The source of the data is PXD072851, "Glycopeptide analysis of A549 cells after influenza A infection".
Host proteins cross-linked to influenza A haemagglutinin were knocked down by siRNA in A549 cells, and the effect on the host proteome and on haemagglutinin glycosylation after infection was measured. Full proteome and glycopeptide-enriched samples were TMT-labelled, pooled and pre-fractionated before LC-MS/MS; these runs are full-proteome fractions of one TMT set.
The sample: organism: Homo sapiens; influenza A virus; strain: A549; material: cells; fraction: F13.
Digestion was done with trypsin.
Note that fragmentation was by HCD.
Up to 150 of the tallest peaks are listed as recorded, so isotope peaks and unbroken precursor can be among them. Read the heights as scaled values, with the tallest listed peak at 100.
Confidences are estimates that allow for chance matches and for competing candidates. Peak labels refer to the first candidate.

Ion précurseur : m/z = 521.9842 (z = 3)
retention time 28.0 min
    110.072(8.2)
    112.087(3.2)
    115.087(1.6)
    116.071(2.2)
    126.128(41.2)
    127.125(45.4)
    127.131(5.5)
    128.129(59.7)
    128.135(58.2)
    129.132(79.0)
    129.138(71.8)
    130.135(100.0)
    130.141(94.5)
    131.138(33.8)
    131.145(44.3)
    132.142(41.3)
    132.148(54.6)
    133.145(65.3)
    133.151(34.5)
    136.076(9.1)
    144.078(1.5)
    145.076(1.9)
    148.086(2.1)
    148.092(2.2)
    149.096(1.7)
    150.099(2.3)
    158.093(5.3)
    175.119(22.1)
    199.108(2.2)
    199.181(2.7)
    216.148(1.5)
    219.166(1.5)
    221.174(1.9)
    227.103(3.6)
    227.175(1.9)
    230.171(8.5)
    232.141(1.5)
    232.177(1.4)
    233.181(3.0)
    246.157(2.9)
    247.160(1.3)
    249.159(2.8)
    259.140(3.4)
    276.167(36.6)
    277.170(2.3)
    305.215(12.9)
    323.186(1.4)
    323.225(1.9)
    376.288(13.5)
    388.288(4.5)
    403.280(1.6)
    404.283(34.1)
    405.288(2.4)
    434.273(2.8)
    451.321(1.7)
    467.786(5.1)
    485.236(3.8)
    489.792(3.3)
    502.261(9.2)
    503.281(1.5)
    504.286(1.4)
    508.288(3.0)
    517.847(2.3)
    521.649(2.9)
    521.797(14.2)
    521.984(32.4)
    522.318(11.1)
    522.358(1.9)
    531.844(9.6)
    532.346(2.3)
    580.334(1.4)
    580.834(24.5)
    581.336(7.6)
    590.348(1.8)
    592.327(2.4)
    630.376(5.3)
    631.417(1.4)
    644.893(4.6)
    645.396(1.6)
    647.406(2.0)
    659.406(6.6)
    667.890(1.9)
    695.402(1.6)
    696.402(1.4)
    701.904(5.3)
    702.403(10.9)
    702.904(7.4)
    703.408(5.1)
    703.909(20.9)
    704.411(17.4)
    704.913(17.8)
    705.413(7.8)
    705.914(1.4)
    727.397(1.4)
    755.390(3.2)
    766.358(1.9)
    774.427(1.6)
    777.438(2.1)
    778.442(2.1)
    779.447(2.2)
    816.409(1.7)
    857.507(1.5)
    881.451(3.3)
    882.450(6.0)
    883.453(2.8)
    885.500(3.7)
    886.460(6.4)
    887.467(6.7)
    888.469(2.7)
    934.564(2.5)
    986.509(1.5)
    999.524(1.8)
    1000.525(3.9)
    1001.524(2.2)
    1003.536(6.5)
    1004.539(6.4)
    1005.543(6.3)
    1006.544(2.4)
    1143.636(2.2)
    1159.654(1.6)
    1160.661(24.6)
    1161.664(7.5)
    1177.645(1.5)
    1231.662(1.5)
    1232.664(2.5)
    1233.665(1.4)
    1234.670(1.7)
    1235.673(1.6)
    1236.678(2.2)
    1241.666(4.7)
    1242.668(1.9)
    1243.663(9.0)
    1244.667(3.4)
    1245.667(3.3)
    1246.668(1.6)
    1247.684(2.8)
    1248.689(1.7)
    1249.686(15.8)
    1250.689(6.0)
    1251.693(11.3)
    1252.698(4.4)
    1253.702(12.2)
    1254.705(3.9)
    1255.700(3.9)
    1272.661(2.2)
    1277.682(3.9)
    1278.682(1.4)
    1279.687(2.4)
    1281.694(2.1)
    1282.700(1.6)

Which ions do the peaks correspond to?
112.087 imm. R-NH3, 126.128 reporter ion, 127.125 reporter ion, 127.131 reporter ion, 128.129 reporter ion, 128.135 reporter ion, 129.132 reporter ion, 129.138 reporter ion, 130.135 reporter ion, 130.141 reporter ion, 131.138 reporter ion, 131.145 reporter ion, 132.142 reporter ion, 132.148 reporter ion, 133.145 reporter ion, 133.151 reporter ion, 158.093 y1-NH3, 175.119 y1, 199.108 int. PE-CO, 227.103 int. PE, 259.140 y2-NH3, 276.167 y2, 277.170 y2 isotope, 305.215 intact tag, 376.288 a1, 404.283 b1, 405.288 b1 isotope, 467.786 y5 2+, 485.236 y4-NH3, 502.261 y4, 521.984 prec 3+, 522.318 prec 3+ isotope, 531.844 b4 2+, 532.346 b4 2+ isotope, 580.834 y7 2+, 581.336 y7 2+ isotope, 630.376 b3, 644.893 b6 2+, 645.396 b6 2+ isotope, 659.406 int. PEK[+304.2071], 885.500 int. PEK[+304.2071]PE, 934.564 y5, 1143.636 y7-NH3, 1160.661 y7, 1161.664 y7 isotope

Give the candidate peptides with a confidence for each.
[+304.2071]-VPEK[+304.2071]PETR [95%]

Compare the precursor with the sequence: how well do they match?
We calculate m/z 521.9832, so the error is +1.9 ppm.

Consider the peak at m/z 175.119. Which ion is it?
The signal at m/z 175.119 corresponds to y1, namely the last residue (R), charge 1+.

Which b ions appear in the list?
b1, b3, b4 and b6.